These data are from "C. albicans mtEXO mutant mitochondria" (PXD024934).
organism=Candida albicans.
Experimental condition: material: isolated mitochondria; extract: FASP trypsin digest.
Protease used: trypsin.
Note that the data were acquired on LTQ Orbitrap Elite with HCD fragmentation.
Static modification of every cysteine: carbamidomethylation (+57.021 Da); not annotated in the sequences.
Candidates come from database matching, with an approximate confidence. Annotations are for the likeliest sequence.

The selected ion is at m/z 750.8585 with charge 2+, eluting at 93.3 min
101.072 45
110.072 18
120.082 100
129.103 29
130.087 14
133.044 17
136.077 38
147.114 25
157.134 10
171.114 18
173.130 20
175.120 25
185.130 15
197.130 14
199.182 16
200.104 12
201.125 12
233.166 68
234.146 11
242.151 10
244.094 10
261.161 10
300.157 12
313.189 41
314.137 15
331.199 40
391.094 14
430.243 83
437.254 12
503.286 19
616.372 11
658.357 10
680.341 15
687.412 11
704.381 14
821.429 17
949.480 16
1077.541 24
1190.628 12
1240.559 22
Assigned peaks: 147.11 y1; 503.29 y4; 616.37 y5; 687.41 y6; 1240.56 y10; 261.16 b2; 129.10 y1-H2O; 130.09 y1-NH3; 233.17 a2; 391.09 internal-CDD; 120.08 imm F; 133.04 imm C(cam); 136.08 imm Y
Possible sequences: {"FICDDYAINELK": 0.90}
Theoretical neutral mass: 1499.6966 Da | Intensity explained: 41% | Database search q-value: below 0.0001